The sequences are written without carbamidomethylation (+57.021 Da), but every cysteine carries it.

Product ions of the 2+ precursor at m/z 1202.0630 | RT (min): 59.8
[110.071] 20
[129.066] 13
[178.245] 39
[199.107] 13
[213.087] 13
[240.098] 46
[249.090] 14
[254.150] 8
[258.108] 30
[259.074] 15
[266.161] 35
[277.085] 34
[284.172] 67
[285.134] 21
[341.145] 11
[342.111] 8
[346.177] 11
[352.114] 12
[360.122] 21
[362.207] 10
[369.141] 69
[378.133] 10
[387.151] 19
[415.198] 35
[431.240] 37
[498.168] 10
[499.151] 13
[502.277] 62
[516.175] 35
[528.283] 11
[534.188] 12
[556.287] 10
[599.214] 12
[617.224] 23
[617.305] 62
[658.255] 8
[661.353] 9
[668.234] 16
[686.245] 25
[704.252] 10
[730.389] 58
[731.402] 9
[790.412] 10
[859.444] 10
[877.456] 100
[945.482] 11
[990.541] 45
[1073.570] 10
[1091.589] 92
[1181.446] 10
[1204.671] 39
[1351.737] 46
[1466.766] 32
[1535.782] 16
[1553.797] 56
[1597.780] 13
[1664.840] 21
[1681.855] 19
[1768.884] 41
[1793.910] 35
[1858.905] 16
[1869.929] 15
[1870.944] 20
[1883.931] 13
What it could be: {"EQEM[Oxidation]TSQSDFITLFIDAFHK": "99%"}
PTMs: oxidation on M4
Explained intensity: 77%
Bonds covered: 17 of 19
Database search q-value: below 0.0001
Precursor neutral mass: 2402.111 Da
Order taken from the database: E1-Q2, H19-K20
Peaks accounted for: 284.172 -> y2+ | 431.240 -> y3+ | 502.277 -> y4+ | 617.305 -> y5+ | 730.389 -> y6+ | 877.456 -> y7+ | 990.541 -> y8+ | 1091.589 -> y9+ | 1204.671 -> y10+ | 1351.737 -> y11+ | 1466.766 -> y12+ | 1553.797 -> y13+ | 1681.855 -> y14+ | 1768.884 -> y15+ | 1869.929 -> y16+ | 258.108 -> b2+ | 387.151 -> b3+ | 534.188 -> b4+ | 266.161 -> y2-H2O+ | 859.444 -> y7-H2O+ | 1073.570 -> y9-H2O+ | 1535.782 -> y13-H2O+ | 1664.840 -> y14-NH3+ | 240.098 -> b2-H2O+ | 369.141 -> b3-H2O+ | 516.175 -> b4-H2O+ | 617.224 -> b5-H2O+ | 704.252 -> b6-H2O+ | 1181.446 -> b10-H2O+ | 249.090 -> int(M[Oxidation]T) | 259.074 -> int(EM[Oxidation]-H2O) | 277.085 -> int(EM[Oxidation]) | 285.134 -> int(FH) | 360.122 -> int(EM[Oxidation]T-H2O) | 362.207 -> int(FIT) | 378.133 -> int(EM[Oxidation]T) | 110.071 -> Imm-H | 1870.944 -> y16+ isotope

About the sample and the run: The sample material stems from Prevotella intermedia ATCC 25611 = DSM 20706. Experimental condition: strain: ATCC 25611. The digest was prepared with trypsin. MS used: Orbitrap Fusion Lumos.